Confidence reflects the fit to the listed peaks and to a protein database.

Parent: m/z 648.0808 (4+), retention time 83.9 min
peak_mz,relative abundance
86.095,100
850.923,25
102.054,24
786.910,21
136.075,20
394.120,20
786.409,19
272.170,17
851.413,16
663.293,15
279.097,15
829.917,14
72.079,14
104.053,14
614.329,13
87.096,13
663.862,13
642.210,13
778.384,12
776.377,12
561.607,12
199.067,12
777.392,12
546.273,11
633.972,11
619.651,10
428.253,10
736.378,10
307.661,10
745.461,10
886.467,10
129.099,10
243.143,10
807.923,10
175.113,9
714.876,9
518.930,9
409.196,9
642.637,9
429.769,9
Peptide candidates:
1. YDDIVGILETDDVK[+43.0058]DLKPLNDR, unlikely, 30%
2. YDDIVGILETDDVKDLK[+43.0058]PLNDR, unlikely, 10%
These differ only in where the modification sits.
What each peak is for the first candidate:
mz,ion
86.095,immonium L/I
850.923,y14^2
102.054,immonium E
786.910,y13^2+i
136.075,immonium Y
394.120,b3
786.409,y13^2
663.293,b6
279.097,b2
72.079,immonium V
614.329,y5
776.377,b7
777.392,y13-H2O^2
428.253,y7^2
307.661,y5^2

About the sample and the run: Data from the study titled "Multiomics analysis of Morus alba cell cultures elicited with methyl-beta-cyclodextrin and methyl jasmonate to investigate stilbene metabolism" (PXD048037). The origin of the sample is Morus alba. Conditions of this sample: material: suspension culture cells; extract: total protein, phenol extraction, tryptic digest. The digest was prepared with trypsin. Precursors were fragmented using CID; instrument: 6550 iFunnel Q-TOF LC/MS.